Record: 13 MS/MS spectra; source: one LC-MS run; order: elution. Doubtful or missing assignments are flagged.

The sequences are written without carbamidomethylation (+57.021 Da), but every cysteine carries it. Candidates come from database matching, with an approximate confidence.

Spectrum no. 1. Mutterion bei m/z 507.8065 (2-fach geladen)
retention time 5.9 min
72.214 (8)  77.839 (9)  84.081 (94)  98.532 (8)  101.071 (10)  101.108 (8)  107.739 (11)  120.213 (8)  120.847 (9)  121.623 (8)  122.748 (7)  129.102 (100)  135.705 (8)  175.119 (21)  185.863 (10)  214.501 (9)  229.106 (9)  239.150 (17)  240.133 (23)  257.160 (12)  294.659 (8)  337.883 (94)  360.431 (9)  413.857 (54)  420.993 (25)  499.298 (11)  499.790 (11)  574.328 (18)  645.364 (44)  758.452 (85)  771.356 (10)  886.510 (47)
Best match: KQIAAEARK (confidence 0.99)
Modified residues: none | Molecular formula: C43H79N15O13 | Precursor mass error: +0.3 ppm | Cleavages seen: 4 of 8 | Protein match: Uncharacterized protein (ASPBRDRAFT_182796, A0A1L9UDC8)
Identified fragments: 84.081 = imm. K-NH3, 101.071 = imm. Q, 101.108 = a1, 129.102 = y1-H2O, 239.150 = b2-H2O, 240.133 = b2-NH3, 257.160 = b2, 499.298 = prec-NH3++, 574.328 = y5, 645.364 = y6, 758.452 = y7, 886.510 = y8

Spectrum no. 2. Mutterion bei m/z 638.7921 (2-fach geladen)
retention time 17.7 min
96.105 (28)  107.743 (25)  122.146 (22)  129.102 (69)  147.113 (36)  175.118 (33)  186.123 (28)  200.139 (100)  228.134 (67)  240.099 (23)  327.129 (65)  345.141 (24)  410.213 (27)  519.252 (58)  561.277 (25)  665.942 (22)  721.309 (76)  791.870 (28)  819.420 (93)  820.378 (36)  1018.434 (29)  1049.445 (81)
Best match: NLDNVSDAGSER (confidence 0.90)
Modified residues: none | Molecular formula: C49H81N17O23 | Precursor mass error: +0.4 ppm | Cleavages seen: 5 of 11 | Protein match: RRM domain-containing protein (ASPBRDRAFT_59357, A0A1L9U5H6)
Identified fragments: 175.118 = y1, 200.139 = a2, 228.134 = b2, 345.141 = int AGSE, 519.252 = y5, 721.309 = y7, 820.378 = y8, 1049.445 = y10

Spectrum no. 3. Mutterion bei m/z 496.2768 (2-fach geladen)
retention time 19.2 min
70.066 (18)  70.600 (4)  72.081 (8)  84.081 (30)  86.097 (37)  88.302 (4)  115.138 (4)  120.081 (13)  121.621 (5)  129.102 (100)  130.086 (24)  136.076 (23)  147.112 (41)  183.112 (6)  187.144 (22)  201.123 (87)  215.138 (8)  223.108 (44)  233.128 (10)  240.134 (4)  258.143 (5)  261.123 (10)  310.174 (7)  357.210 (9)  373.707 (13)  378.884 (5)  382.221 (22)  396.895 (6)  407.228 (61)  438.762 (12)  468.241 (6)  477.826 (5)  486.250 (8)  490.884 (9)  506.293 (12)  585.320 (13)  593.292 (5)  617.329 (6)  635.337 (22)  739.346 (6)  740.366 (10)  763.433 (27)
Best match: DIKEVPYK (confidence 0.99)
Modified residues: none | Molecular formula: C46H74N10O14 | Precursor mass error: +0.5 ppm | Cleavages seen: 7 of 7 | Protein match: Iron-sulfur cluster biogenesis chaperone, mitochondrial (ASPBRDRAFT_43214, A0A1L9UJH7)
Identified fragments: 70.066 = imm. P, 72.081 = imm. V, 84.081 = imm. K-NH3, 86.097 = imm. L/I, 129.102 = y1-H2O, 130.086 = y1-NH3, 136.076 = imm. Y, 147.112 = y1, 201.123 = a2, 233.128 = int PY-CO, 240.134 = int KE-H2O, 258.143 = int KE, 261.123 = int PY, 310.174 = y2, 357.210 = b3, 373.707 = y6-NH3++, 382.221 = y6++, 407.228 = y3, 438.762 = y7++, 468.241 = b4-H2O, 486.250 = b4, 506.293 = y4, 585.320 = b5, 617.329 = y5-H2O, 635.337 = y5, 763.433 = y6

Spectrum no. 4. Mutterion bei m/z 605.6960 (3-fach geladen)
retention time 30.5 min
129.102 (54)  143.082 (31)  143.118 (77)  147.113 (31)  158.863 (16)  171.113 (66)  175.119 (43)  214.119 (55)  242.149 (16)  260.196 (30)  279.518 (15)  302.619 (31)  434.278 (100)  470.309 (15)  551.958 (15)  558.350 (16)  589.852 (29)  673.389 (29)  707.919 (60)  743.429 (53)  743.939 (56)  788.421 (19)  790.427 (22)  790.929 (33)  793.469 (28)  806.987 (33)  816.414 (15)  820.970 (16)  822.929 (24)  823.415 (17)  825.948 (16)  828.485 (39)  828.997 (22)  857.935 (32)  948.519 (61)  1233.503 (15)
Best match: AAAVAPRPVDQLRPVVR (confidence 0.90)
Modified residues: none | Molecular formula: C80H139N27O21 | Precursor mass error: +1.3 ppm | Cleavages seen: 6 of 16 | Protein match: 60S ribosomal protein L13 (ASPBRDRAFT_49821, A0A1L9UYP9)
Identified fragments: 143.082 = b2, 143.118 = int AV-CO, 171.113 = int AV, 175.119 = y1, 214.119 = b3, 242.149 = int QL, 434.278 = y7++, 470.309 = y4, 589.852 = y10++, 673.389 = b13++, 707.919 = y12-NH3++, 743.429 = y13-NH3++, 820.970 = b16++, 828.485 = y15-NH3++, 948.519 = b10

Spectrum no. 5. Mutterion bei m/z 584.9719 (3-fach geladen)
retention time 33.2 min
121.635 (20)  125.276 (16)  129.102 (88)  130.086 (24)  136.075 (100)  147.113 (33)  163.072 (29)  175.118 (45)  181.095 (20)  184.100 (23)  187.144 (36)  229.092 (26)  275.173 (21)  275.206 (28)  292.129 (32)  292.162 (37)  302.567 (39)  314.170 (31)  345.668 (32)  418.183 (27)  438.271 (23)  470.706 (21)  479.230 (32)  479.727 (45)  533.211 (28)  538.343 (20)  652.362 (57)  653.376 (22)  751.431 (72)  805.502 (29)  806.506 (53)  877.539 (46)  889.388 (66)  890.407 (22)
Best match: GGGDRQFNGLVDVYKK (confidence 0.90)
Modified residues: none | Molecular formula: C77H121N23O24 | Precursor mass error: -0.9 ppm | Cleavages seen: 6 of 15 | Protein match: ADP/ATP translocase (ASPBRDRAFT_44794, A0A1L9UFY7)
Identified fragments: 129.102 = y1-H2O, 130.086 = y1-NH3, 136.075 = imm. Y, 147.113 = y1, 275.206 = y2, 314.170 = int VDV, 438.271 = y3, 652.362 = y5, 751.431 = y6, 889.388 = b9

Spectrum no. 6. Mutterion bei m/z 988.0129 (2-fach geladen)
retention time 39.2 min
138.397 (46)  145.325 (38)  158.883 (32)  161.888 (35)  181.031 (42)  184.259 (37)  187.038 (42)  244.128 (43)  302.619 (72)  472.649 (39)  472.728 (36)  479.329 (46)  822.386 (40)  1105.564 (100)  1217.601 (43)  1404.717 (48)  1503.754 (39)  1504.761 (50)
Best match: TAAEVVGIEPQPEEGIAHK (confidence 0.60); or none of these (confidence 0.40)
Identified fragments: 244.128 = b3, 1105.564 = y10, 1217.601 = y11-NH3, 1404.717 = y13, 1503.754 = y14, 1504.761 = y14 isotope

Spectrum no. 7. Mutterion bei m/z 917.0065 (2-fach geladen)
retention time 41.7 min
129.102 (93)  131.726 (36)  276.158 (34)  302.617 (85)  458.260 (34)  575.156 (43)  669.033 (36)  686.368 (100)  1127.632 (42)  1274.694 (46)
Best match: SLKETFAEKLPAEIEK (confidence 0.90)
Modified residues: none | Molecular formula: C83H137N19O27 | Precursor mass error: +2.9 ppm | Cleavages seen: 5 of 15 | Protein match: Citrate synthase (ASPBRDRAFT_45597, A0A1L9UC89)
Identified fragments: 129.102 = y1-H2O, 276.158 = y2, 458.260 = b4, 686.368 = y6, 1127.632 = y10, 1274.694 = y11

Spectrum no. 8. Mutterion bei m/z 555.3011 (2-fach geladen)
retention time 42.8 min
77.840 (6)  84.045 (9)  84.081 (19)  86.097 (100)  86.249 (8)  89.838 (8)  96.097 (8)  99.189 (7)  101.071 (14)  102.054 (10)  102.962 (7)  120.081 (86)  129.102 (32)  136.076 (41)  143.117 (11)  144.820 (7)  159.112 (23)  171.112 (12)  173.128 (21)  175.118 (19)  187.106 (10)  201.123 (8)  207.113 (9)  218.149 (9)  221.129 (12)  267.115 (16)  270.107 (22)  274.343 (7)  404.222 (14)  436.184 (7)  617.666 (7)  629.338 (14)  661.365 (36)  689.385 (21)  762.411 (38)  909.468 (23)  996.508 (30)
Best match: ISFTGSIATGR (confidence 0.99)
Modified residues: none | Molecular formula: C48H80N14O16 | Precursor mass error: -0.0 ppm | Cleavages seen: 6 of 10 | Protein match: aldehyde dehydrogenase (NAD(+)) (ASPBRDRAFT_50012, A0A1L9UZG1)
Identified fragments: 86.097 = imm. L/I, 120.081 = imm. F, 173.128 = a2, 175.118 = y1, 201.123 = b2, 404.222 = y4, 661.365 = y7, 762.411 = y8, 909.468 = y9, 996.508 = y10

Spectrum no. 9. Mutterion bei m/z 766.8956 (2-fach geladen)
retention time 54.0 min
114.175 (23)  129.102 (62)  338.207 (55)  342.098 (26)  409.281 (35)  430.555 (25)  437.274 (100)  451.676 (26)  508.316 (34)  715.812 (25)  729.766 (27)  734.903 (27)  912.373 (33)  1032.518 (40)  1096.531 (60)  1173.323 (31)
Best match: [Gln->pyro-Glu]-QLIVALNKM[Oxidation]DTCK (confidence 0.90)
Modified residues: cyclisation to pyroglutamate on the N-terminus and oxidation on M9 | Molecular formula: C65H113N17O21S2 | Precursor mass error: +1.8 ppm | Cleavages seen: 3 of 12 | Protein match: Elongation factor 1-alpha (ASPBRDRAFT_180763, A0A1L9UG37)
Identified fragments: 129.102 = y1-H2O, 338.207 = b3, 409.281 = a4, 437.274 = b4, 508.316 = b5, 1032.518 = y9-CH4SO, 1096.531 = y9

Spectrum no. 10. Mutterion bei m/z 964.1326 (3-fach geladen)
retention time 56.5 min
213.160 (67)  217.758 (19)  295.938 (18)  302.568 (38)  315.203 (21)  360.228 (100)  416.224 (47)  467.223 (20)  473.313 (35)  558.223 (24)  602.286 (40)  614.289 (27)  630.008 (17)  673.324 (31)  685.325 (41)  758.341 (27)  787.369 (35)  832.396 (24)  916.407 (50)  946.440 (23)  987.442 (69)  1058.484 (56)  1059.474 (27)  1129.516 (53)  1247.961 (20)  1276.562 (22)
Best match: VIFLPAM[Oxidation]NQTVQQQM[Oxidation]AAAENAGEGPSR (confidence 0.90)
Modified residues: oxidation on M7 and oxidation on M15 | Molecular formula: C121H196N36O42S2 | Precursor mass error: +0.4 ppm | Cleavages seen: 12 of 26 | Protein match: Band 7 domain-containing protein (ASPBRDRAFT_26418, A0A1L9UWD1)
Identified fragments: 213.160 = b2, 360.228 = b3, 416.224 = y4, 473.313 = b4, 602.286 = y6, 673.324 = y7, 787.369 = y8, 916.407 = y9, 987.442 = y10, 1058.484 = y11, 1129.516 = y12, 1276.562 = y13

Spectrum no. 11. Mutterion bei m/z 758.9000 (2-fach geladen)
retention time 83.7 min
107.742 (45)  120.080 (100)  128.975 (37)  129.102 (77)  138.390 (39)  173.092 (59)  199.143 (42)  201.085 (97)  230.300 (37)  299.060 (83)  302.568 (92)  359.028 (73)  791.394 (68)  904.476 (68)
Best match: AELDALLAMEELAK (confidence 0.60); or none of these (confidence 0.40)
Identified fragments: 129.102 = y1-H2O, 173.092 = a2, 201.085 = b2, 791.394 = y7, 904.476 = y8

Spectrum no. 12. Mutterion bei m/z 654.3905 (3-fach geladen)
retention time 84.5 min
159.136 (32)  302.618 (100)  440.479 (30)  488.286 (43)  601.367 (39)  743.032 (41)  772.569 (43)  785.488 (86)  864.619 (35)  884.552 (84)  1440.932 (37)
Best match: ILQNLAGGPNVVALLDVVR (confidence 0.60); or none of these (confidence 0.40)
Identified fragments: 488.286 = y4, 601.367 = y5, 785.488 = y7, 884.552 = y8

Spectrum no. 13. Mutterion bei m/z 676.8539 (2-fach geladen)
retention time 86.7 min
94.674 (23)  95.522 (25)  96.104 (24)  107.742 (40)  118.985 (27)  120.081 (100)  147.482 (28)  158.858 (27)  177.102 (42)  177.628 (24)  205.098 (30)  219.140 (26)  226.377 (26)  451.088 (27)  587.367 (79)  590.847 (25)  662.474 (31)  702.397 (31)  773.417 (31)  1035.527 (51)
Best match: GFLDFADWLIR (confidence 0.99)
Modified residues: none | Molecular formula: C66H93N15O16 | Precursor mass error: +0.6 ppm | Cleavages seen: 5 of 10 | Protein match: Phosphatidylserine decarboxylase (ASPBRDRAFT_49221, A0A1L9U396)
Identified fragments: 120.081 = imm. F, 177.102 = a2, 205.098 = b2, 587.367 = y4, 702.397 = y5, 773.417 = y6, 1035.527 = y8

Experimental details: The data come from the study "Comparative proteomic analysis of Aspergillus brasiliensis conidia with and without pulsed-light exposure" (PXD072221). The sample was prepared from Aspergillus brasiliensis CBS 101740. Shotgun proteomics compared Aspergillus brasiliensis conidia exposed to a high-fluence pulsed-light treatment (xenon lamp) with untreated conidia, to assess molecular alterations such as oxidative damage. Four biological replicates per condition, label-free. Sample conditions: strain: CBS 101740; material: conidia; treatment: pulsed light; dose: 1.24 J/cm2. Proteins were subjected to digestion with trypsin. Tandem mass spectra were obtained on Q Exactive HF.